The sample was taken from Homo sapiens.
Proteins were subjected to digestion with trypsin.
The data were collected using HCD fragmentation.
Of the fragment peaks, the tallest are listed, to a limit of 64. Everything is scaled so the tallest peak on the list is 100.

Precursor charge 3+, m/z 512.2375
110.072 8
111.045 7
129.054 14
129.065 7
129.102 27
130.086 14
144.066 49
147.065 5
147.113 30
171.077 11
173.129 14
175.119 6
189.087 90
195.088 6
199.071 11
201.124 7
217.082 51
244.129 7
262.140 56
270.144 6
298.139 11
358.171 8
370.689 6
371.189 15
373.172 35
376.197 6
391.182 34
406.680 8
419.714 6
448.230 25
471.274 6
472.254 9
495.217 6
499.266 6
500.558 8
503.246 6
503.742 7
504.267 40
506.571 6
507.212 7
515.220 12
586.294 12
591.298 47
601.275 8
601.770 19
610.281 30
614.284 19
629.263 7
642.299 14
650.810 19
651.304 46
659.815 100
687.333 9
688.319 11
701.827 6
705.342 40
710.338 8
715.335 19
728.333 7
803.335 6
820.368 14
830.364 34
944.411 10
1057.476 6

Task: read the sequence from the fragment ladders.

The precursor at m/z 512.2375 with charge 3+ has a neutral mass of 1533.691 Da.

y ladder (C-terminus first), start = water + proton (19.018):
y1 147.113: +128.095 = K
y2 262.140: +115.027 = D
y3 391.182: +129.042 = E
y4 504.267: +113.085 = L/I
y5 591.298: +87.031 = S
y6 705.342: +114.044 = N
y7 820.368: +115.026 = D
From the last y ion up to MH+: 714.33 = an unread stretch

b ladder (N-terminus first), start = proton (1.007):
b2 217.082: +216.075 = tentatively D + T, or E + S, order unknown
b4 472.254: +255.172 = tentatively R + V, order unknown
b5 586.294: +114.040 = N
b6 715.335: +129.041 = E
b7 830.364: +115.029 = D
b8 944.411: +114.047 = N

Partial sequence: <216.075><255.172>NEDNSLEDK. I and L are not distinguished.

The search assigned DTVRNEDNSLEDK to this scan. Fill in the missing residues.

216.075 Da is DT, whose residues add up to 216.075.
255.172 Da is VR, whose residues add up to 255.170.
Its calculated mass is 1533.691 Da, and the precursor gives 1533.691.

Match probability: 99%
Assignments: {"y1-H2O": 129.102, "y1-NH3": 130.086, "y1": 147.113, "TV-CO internal": 173.129, "a2": 189.087, "b2-H2O": 199.071, "TV internal": 201.124, "b2": 217.082, "y2-H2O": 244.129, "y2": 262.140, "b3-H2O": 298.139, "b6^2+": 358.171, "y3-H2O": 373.172, "y3": 391.182, "b7-H2O^2+": 406.680, "b4": 472.254, "VRNE internal": 499.266, "y4": 504.267, "RNED internal": 515.220, "b5": 586.294, "y5": 591.298, "y10-H2O^2+": 601.275, "y10-NH3^2+": 601.770, "y10^2+": 610.281, "y11-H2O^2+": 650.810, "y11-NH3^2+": 651.304, "y11^2+": 659.815, "y6-H2O": 687.333, "y6-NH3": 688.319, "y12-NH3^2+": 701.827, "y6": 705.342, "y12^2+": 710.338, "b6": 715.335, "y7-NH3": 803.335, "y7": 820.368, "b7": 830.364, "b8": 944.411}